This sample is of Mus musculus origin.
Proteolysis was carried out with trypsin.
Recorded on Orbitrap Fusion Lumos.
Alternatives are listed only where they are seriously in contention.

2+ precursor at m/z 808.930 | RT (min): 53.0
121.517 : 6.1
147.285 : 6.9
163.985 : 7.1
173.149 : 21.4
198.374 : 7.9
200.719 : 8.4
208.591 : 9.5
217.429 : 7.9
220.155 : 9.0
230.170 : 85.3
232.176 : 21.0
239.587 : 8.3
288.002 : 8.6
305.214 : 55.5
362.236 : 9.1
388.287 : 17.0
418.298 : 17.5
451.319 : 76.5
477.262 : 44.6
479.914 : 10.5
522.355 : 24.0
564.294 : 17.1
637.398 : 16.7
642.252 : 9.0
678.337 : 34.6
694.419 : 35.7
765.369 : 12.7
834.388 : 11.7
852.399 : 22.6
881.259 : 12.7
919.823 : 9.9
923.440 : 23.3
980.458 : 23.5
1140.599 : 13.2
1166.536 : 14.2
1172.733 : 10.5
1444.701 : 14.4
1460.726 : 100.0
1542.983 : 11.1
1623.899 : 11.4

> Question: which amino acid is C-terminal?
K, that is, lysine.

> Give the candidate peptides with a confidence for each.
(+304.21)-GDSNSSAGWK(+304.21) [very strong]

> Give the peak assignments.
451.319	y1
637.398	y2
694.419	y3
1140.599	y8
362.236	b1
477.262	b2
564.294	b3
678.337	b4
765.369	b5
852.399	b6
923.440	b7
980.458	b8
1166.536	b9
834.388	b6-H2O
305.214	intact tag